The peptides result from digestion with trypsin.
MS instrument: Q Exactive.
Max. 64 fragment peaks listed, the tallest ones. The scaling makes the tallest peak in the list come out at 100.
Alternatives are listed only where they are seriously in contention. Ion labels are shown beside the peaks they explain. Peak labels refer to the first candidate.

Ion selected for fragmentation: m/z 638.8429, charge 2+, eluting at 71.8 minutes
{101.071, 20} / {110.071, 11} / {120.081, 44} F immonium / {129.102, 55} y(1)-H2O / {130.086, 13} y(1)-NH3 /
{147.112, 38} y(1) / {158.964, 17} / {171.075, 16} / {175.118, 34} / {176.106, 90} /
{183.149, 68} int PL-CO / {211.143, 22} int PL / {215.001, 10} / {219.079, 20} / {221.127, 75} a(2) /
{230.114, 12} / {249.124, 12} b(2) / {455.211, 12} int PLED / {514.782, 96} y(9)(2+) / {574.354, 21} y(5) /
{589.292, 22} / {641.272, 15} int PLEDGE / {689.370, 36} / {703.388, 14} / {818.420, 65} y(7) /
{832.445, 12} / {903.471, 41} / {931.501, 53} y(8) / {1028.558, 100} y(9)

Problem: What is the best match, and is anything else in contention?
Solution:
1. FTPLEDGELKK, probability 99%

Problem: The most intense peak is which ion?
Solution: m/z 1028.558 is due to y(9), that is, the last 9 residues (PLEDGELKK), charge 1+.

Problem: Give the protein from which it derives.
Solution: CAAX prenyl protease 1 (STE24, P47154), residues 224 to 234.

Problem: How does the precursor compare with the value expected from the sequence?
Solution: m/z calculated: 638.8428. Resulting error: +0.1 ppm.